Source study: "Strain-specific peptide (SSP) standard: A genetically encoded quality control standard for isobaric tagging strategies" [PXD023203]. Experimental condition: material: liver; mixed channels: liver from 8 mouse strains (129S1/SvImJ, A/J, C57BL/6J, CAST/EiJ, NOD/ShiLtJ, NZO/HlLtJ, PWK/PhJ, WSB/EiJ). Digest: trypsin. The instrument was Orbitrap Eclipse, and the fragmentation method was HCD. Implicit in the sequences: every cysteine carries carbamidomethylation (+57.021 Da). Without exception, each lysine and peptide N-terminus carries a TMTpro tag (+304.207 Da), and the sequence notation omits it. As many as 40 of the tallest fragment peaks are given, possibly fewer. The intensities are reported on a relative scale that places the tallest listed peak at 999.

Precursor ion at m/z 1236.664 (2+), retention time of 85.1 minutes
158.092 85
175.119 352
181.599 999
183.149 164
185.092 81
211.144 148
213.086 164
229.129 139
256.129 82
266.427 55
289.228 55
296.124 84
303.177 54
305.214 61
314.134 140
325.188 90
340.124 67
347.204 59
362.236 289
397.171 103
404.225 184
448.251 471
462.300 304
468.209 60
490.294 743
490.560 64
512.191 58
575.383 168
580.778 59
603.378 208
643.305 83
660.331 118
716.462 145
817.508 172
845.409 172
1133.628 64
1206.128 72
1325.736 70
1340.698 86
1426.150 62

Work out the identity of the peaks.
175.119 -> y1+ +R, 347.204 -> y3+ +TA, 448.251 -> y4+ +T, 660.331 -> y6+ +PD, 845.409 -> y9+ +GGA, 362.236 -> b1+ +G, 490.294 -> b2+ +Q, 603.378 -> b3+ +I, 716.462 -> b4+ +L, 817.508 -> b5+ +T, 1133.628 -> b8+ +MAN, 158.092 -> y1-NH3+, 229.129 -> y2-NH3+, 643.305 -> y6-NH3+, 462.300 -> a2+, 575.383 -> a3+, 183.149 -> int(PI-CO), 185.092 -> int(PD-CO), 211.144 -> int(PI), 213.086 -> int(PD), 296.124 -> int(PDT-H2O), 314.134 -> int(PDT), 325.188 -> int(NPI), 305.214 -> whole tag

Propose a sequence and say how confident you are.
#1 GQILTMANPIIGNGGAPDTTAR [99%]

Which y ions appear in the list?
y1, y3, y4, y6 and y9.

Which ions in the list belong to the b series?
b1, b2, b3, b4, b5 and b8.

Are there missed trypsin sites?
Zero missed sites.